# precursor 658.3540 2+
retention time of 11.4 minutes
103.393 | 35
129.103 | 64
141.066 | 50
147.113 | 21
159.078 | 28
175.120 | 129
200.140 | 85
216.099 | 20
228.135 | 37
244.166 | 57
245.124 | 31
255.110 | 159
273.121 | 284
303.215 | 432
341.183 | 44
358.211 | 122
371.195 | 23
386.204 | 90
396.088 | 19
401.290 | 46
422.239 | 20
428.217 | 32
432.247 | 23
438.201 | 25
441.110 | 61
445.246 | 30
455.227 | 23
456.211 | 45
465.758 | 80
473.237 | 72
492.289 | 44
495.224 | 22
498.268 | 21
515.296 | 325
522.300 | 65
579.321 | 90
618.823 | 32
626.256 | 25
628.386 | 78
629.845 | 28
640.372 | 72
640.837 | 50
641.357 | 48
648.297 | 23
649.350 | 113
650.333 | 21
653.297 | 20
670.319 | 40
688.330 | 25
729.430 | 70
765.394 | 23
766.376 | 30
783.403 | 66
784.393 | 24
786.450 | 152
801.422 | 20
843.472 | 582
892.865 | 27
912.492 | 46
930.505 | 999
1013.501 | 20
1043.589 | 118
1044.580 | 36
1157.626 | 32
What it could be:
* GTNLSGGTIPDKR - 0.99
Calculated monoisotopic mass: 1314.6892 Da; Share of listed intensity explained: 84%; Bonds covered: 11 of 12; Precursor neutral mass: 1314.693 Da; Peptide ends: one end was not made by the enzyme; Order not shown by the fragments: P10-D11
Fragment assignments: {"141.066": "b2-H2O+", "159.078": "b2+", "175.120": "y1+", "200.140": "internal NL-CO", "216.099": "internal TN", "228.135": "internal NL", "245.124": "a3+", "255.110": "b3-H2O+", "273.121": "b3+", "303.215": "y2+", "341.183": "internal PDK", "358.211": "a4+", "386.204": "b4+", "422.239": "y8++", "455.227": "b5-H2O+", "456.211": "b5-NH3+", "465.758": "y9++", "473.237": "b5+", "498.268": "y4-NH3+", "515.296": "y4+", "522.300": "y10++", "579.321": "y11++", "628.386": "y5+", "629.845": "y12++", "649.350": "prec-H2O++", "670.319": "b8-H2O+", "688.330": "b8+", "729.430": "y6+", "783.403": "b9-H2O+", "784.393": "b9-NH3+", "786.450": "y7+", "801.422": "b9+", "843.472": "y8+", "912.492": "y9-H2O+", "930.505": "y9+", "1013.501": "b11+", "1043.589": "y10+", "1157.626": "y11+"}

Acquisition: Organisms in this study: Nitratidesulfovibrio vulgaris str. Hildenborough and Methanococcus maripaludis S2. Experimental condition: material: whole cells; medium: CCMA medium, anaerobic, 37 °C; time: stationary phase. Proteins were digested with trypsin. Recorded with HCD fragmentation (instrument: Orbitrap Exploris 480).